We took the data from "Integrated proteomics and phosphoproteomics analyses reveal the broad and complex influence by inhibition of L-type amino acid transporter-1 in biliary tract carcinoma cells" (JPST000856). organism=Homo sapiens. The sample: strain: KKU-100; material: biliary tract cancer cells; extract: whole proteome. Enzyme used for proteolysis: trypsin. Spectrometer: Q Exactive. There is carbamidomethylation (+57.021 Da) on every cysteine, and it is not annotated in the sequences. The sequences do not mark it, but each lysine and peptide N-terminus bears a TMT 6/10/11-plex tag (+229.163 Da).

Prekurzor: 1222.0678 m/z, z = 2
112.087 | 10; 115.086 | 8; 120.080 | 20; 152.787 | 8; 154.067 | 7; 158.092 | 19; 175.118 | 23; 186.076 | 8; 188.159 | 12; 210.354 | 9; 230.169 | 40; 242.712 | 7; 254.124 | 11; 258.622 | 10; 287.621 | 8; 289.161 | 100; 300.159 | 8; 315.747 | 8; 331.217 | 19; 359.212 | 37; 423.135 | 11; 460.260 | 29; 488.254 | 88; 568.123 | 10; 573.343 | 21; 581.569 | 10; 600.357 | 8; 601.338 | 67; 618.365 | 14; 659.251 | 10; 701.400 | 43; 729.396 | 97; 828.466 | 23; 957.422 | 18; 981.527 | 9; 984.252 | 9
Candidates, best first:
#1 EELQVPTDETDFVCFDGGR (confidence 0.90)
Formula: C102[13C]4H160N25[15N]O38S
Calculated monoisotopic mass: 2442.1212 Da
Matched intensity: 81%
Bonds covered: 8 of 18
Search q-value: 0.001
Source protein: Transport and Golgi organization protein 1 homolog (MIA3, Q5JRA6)
Protein positions: 111-129
Measured neutral mass: 2442.121 Da
Peak identities: 289.161 (y3), 729.396 (b4), 488.254 (b2), 601.338 (b3), 701.400 (a4), 230.169 (cleaved tag), 359.212 (b1), 460.260 (a2), 175.118 (y1), 828.466 (b5), 573.343 (a3), 120.080 (immonium F), 331.217 (a1), 158.092 (y1-NH3), 957.422 (y8), 423.135 (int(CFD)), 659.251 (int(PTDETD)), 112.087 (immonium R-NH3)